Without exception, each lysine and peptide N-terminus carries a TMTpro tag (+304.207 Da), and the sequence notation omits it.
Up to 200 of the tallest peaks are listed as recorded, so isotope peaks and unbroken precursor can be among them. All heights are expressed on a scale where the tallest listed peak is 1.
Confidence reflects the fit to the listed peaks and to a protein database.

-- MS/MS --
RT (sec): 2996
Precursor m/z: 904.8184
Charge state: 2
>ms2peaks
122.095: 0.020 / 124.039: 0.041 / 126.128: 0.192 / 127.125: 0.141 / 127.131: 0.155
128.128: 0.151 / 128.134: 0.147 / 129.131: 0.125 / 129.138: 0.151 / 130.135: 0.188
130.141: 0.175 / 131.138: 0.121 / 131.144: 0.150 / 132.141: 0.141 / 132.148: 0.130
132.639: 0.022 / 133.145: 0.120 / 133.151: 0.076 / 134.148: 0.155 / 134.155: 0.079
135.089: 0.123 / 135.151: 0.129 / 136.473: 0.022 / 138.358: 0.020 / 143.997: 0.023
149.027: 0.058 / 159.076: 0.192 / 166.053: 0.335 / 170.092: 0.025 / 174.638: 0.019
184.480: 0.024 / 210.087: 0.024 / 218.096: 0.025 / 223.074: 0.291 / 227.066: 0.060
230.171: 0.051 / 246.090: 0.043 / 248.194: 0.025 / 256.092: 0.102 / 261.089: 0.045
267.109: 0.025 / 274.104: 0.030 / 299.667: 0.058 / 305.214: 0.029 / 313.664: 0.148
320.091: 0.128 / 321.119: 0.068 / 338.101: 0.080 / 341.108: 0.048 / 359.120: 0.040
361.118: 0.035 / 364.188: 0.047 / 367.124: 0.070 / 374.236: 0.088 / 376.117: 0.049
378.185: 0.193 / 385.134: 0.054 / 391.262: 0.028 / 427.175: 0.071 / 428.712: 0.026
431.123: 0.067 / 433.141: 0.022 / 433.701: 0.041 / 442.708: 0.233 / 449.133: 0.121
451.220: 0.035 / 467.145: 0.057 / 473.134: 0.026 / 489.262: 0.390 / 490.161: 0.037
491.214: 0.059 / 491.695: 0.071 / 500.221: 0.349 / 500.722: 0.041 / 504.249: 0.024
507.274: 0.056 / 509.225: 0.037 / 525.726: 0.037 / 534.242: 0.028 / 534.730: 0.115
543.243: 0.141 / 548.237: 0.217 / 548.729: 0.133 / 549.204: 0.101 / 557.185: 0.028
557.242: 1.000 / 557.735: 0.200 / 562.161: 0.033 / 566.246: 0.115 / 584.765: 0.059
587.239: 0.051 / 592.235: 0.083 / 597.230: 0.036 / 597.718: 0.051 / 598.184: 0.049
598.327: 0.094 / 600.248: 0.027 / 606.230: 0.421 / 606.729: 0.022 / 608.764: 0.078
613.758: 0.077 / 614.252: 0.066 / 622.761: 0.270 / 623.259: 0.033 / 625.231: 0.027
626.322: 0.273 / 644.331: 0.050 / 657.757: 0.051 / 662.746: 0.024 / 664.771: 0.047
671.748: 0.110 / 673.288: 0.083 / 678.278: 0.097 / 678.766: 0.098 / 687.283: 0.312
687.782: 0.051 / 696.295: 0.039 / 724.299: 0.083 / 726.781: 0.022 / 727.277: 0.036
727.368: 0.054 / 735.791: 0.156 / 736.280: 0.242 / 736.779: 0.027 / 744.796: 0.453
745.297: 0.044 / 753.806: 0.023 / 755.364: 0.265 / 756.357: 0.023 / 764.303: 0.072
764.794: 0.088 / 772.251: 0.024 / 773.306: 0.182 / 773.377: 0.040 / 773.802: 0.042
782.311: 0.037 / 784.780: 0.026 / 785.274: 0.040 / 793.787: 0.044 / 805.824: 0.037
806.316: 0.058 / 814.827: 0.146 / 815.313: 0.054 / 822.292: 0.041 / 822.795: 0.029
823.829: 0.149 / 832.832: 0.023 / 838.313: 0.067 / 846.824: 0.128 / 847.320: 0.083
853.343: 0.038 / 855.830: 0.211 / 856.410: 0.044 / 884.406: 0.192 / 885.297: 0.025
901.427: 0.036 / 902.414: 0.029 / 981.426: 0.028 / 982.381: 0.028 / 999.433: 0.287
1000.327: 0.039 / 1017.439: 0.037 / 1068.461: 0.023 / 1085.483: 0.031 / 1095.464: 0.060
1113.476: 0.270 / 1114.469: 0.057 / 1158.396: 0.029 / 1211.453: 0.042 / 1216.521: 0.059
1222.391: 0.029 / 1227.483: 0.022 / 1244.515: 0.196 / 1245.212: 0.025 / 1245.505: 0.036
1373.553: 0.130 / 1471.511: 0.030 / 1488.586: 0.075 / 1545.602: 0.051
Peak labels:
y1 166.053
y2 223.074
y3 338.101
y4 467.145
y5 598.184
y10 1222.391
b2 587.239
b3 724.299
b4 853.343
b5 982.381
b6 2+ 549.204
b7 1211.453
b7 2+ 606.230
b8 2+ 671.748
b10 2+ 793.787
b11 2+ 822.292
y2-CH4SO 159.076
y3-CH4SO 274.104
y3-H2O 320.091
y4-H2O 449.133
y10-CH4SO 1158.396
b2-H3PO4 489.262
b3-H3PO4 626.322
b4-H3PO4 755.364
b5-H3PO4 884.406
b6-H3PO4 999.433
b6-H3PO4 2+ 500.221
b7-H3PO4 1113.476
b7-H3PO4 2+ 557.242
b7-H2O 2+ 597.230
b7-NH3 2+ 597.718
b8-H3PO4 1244.515
b8-H3PO4 2+ 622.761
b8-H2O 2+ 662.746
b9-H3PO4 1373.553
b9-H3PO4 2+ 687.283
b10-H3PO4 1488.586
b10-H3PO4 2+ 744.796
b10-H2O 2+ 784.780
b10-NH3 2+ 785.274
b11-H3PO4 1545.602
b11-H3PO4 2+ 773.306
p-H3PO4 2+ 855.830
internal NM-CO 218.096
internal NM 246.090
internal ME 261.089
internal HE 267.109
internal EDN-H2O 341.108
internal EDN 359.120
internal DNM 361.118
internal MED 376.117
internal MEDG 433.141
internal EDNM 490.161
whole tag 305.214
tag reporter 126.128
tag reporter 127.125
tag reporter 127.131
tag reporter 128.128
tag reporter 128.134
tag reporter 129.131
tag reporter 129.138
tag reporter 130.135
tag reporter 130.141
tag reporter 131.138
tag reporter 131.144
tag reporter 132.141
tag reporter 132.148
tag reporter 133.145
tag reporter 133.151
tag reporter 134.148
tag reporter 134.155
tag reporter 135.151
b6-H3PO4 2+ M+1 500.722
b7 2+ M+1 606.729
b8-H3PO4 2+ M+1 623.259
b9-H3PO4 2+ M+1 687.782
b10-H3PO4 2+ M+1 745.297
b11-H3PO4 2+ M+1 773.802
b11 2+ M+1 822.795
Likeliest peptide: S[+79.9663]DHEEDNMEDGM[+15.9949] (confidence 0.99)
Chemical formula: C60[13C]7H103N16[15N]2O34PS2
From protein: Zinc finger E-box-binding homeobox 2 (ZEB2, O60315)
Protein positions: 1203-1214
Taxon: Homo sapiens
Precursor neutral mass: 1807.622 Da
Order not fixed by the main ion series: S1-D2

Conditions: The analysed material came from Homo sapiens. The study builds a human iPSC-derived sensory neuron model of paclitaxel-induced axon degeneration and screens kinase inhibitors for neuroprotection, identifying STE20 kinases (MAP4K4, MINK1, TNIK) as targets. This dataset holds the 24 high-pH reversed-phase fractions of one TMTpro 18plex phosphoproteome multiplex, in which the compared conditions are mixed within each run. Recorded for this sample: run type: fraction series; extract: Fe-NTA phosphopeptide enrichment; fraction: 1. Digest: trypsin. Data were collected with HCD fragmentation on Orbitrap Ascend.